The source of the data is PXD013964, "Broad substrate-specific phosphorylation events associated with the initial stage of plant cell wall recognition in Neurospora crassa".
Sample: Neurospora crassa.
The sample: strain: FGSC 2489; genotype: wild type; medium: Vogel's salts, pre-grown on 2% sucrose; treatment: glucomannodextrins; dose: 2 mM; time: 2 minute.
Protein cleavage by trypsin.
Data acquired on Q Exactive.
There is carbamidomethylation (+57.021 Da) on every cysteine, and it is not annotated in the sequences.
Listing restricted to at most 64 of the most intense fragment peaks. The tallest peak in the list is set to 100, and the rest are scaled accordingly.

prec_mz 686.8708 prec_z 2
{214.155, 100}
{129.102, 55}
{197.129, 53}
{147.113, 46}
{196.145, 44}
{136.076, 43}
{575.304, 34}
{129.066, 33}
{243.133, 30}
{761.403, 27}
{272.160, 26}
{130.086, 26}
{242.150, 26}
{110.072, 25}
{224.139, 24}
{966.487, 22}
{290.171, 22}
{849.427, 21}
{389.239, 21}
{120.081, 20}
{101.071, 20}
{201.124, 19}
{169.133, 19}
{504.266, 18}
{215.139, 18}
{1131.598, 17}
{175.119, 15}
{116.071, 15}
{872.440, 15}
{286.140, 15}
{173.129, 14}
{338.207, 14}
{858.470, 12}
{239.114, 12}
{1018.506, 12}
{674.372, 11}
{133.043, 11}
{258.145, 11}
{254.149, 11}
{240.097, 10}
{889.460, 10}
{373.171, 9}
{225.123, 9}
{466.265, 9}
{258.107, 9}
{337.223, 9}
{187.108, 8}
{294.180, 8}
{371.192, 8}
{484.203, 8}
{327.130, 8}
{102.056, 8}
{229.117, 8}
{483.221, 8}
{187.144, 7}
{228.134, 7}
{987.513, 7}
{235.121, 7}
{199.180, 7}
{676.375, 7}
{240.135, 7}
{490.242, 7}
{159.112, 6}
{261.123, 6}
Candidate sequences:
1. QILEQSVADVE(+14.02)K	0.90
Modified residues: methylation on E11 | Elemental formula: C59H101N15O22 | Calculated monoisotopic mass: 1371.7246 Da | Precursor error: +1.8 ppm | Bonds covered: 10 of 11 | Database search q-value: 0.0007 | Protein: ATP synthase subunit 4, mitochondrial (atp-3, Q7SE71) | Residues: 225-236 | Species: Neurospora crassa | Residues whose order the peaks leave open: Q1-I2
Ions assigned:
mz,ion
214.155,a(2)
129.102,y(1)-H2O
147.113,y(1)
575.304,y(5)
243.133,internal LE
761.403,y(7)
272.160,y(2)-H2O
130.086,y(1)-NH3
242.150,b(2)
224.139,b(2)-H2O
966.487,b(9)-H2O
290.171,y(2)
389.239,y(3)
101.071,a(1)
504.266,y(4)
215.139,internal LE-CO
1131.598,y(10)
872.440,y(8)-NH3
286.140,internal VAD
338.207,b(3)-NH3
1018.506,y(9)
674.372,y(6)
258.145,internal SVA
240.097,internal EQ-H2O
889.460,y(8)
373.171,internal SVAD
225.123,b(2)-NH3
466.265,b(4)-H2O
258.107,internal EQ
337.223,b(3)-H2O
187.108,internal SV
371.192,internal LEQ
102.056,imm. E
240.135,internal SVA-H2O
159.112,internal SV-CO